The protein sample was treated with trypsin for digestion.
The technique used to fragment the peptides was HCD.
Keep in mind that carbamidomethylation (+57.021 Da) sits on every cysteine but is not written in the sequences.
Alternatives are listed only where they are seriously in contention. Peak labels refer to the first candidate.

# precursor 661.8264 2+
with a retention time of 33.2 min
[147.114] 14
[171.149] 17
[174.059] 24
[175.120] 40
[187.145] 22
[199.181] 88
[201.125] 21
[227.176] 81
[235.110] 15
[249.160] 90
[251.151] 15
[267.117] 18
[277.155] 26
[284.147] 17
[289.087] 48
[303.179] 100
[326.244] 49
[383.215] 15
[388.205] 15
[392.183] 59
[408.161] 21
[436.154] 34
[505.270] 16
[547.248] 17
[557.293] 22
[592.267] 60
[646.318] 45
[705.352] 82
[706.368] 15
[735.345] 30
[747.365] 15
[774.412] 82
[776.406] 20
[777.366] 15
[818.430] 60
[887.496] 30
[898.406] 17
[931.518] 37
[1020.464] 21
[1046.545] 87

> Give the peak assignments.
ion	m/z
y1 +R	175.120
y2 +Q	303.179
y4 +ED	547.248
y5 +V	646.318
y6 +K	774.412
y7 +I	887.496
b1 +(ac)-M	174.059
b2 +D	289.087
b3 +F	436.154
b6 +IKV	776.406
b8 +ED	1020.464
a3	408.161

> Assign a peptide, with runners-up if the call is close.
(ac)-MDFIKVEDQR
Reliability: 99%
Looks chimeric with: YLDLLINESSR (2+), giving b2 277.155, b3 392.183, b4 505.270, y5 592.267, y6 705.352, y8 931.518, y9 1046.545